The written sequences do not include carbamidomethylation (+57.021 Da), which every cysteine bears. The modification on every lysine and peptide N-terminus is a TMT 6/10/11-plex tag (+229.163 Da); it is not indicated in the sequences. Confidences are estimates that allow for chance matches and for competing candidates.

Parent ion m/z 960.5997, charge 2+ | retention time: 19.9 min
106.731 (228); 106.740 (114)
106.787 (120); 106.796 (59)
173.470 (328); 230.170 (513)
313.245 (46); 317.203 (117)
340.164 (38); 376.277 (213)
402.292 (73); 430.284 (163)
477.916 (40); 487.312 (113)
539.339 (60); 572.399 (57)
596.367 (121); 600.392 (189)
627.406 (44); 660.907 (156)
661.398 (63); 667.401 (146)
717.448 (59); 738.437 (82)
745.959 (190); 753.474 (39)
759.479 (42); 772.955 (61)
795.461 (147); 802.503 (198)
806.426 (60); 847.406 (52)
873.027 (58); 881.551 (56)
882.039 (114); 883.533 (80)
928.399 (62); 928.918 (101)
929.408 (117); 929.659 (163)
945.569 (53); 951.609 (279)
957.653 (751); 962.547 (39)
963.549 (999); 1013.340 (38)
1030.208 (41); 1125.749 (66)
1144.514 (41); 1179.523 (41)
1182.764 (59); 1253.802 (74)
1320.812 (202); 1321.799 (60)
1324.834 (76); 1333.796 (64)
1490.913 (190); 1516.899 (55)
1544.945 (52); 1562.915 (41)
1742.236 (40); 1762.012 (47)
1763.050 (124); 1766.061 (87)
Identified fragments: y1+ +K 376.277, y2+ +Y 539.339, y3+ +G 596.367, y4+ +A 667.401, y5+ +A 738.437, y6+ +G 795.461, y8+ +PA 963.549, y9+ +K 1320.812, y9++ 660.907, y10++ +I 717.448, y11+ +G 1490.913, y11++ 745.959, y12++ +I 802.503, b1+ +S 317.203, b2+ +I 430.284, b3+ +G 487.312, b4+ +I 600.392, b5+ +K 957.653, b7+ +PA 1125.749, b8+ +G 1182.764, b9+ +A 1253.802, b9++ 627.406, b10+ +A 1324.834, b12+ +GY 1544.945, b12++ 772.955, a2+ 402.292, a4+ 572.399, a5+ 929.659, precursor-H2O++ 951.609, tag ion 230.170
Candidate peptides:
  SIGIKPAGAAGYK, very high
Modified residues: only the fixed ones | Mass error: +1.9 ppm | Intensity explained: 68% | Cleavages seen: 11 of 12 | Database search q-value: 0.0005 | Order taken from the database: P6-A7

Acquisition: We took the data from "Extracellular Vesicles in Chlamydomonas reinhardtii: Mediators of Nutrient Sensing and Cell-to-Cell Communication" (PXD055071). Source species: Chlamydomonas reinhardtii. Sample details: material: extracellular vesicles from culture medium. The protease here was trypsin. MS/MS on Orbitrap Fusion, fragmentation by HCD.